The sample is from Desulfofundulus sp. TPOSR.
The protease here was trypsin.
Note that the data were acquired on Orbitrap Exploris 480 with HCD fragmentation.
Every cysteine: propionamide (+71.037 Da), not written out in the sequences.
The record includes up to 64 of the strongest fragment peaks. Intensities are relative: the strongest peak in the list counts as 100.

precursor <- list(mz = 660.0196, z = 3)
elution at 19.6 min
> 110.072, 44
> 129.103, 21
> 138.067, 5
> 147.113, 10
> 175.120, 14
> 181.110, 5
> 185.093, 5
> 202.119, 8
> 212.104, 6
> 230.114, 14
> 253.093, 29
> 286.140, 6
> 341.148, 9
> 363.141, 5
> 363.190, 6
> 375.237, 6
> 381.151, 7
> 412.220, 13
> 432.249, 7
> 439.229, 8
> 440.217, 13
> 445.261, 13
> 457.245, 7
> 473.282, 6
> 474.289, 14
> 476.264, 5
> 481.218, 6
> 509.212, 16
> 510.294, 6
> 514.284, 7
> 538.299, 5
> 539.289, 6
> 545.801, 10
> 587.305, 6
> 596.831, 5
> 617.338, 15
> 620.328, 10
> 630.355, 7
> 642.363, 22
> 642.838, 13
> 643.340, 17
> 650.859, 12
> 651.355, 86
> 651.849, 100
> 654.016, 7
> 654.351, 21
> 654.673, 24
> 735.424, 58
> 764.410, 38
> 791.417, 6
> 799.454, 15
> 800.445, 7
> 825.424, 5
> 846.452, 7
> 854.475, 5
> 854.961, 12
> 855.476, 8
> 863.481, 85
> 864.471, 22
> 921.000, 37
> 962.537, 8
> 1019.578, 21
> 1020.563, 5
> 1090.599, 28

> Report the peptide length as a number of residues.
18 amino acid residues.

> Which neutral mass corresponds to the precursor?
Subtract 1.00728 from the m/z and multiply the result by 3: 1977.037 Da.

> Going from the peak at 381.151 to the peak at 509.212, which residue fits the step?
A gap of 128.061 fits glutamine (Q), residue mass 128.059.

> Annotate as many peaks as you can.
mz,ion
175.12,y1
620.33,y6
445.26,y8^2
630.36,y12^2
735.42,y14^2
799.45,y15^2
863.48,y16^2
921.00,y17^2
253.09,b2
381.15,b3
509.21,b4
825.42,b15^2
854.48,y16-H2O^2
854.96,y16-NH3^2
363.14,b3-H2O
481.22,a4
654.02,p-H2O^3
654.35,p-NH3^3
110.07,imm. H

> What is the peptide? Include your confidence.
HDQQPLGLAEIRPGHPGR
Posterior probability: 99%

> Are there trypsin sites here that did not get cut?
The peptide contains none.

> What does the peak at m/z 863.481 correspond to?
What appears at m/z 863.481 is y16^2, namely the last 16 residues (QQPLGLAEIRPGHPGR), charge 2+.

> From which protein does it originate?
Trehalose synthase (ADP-glucose) (SAMN02745219_00154, A0A1M6AI09, Desulfofundulus thermosubterraneus), residues 119 to 136.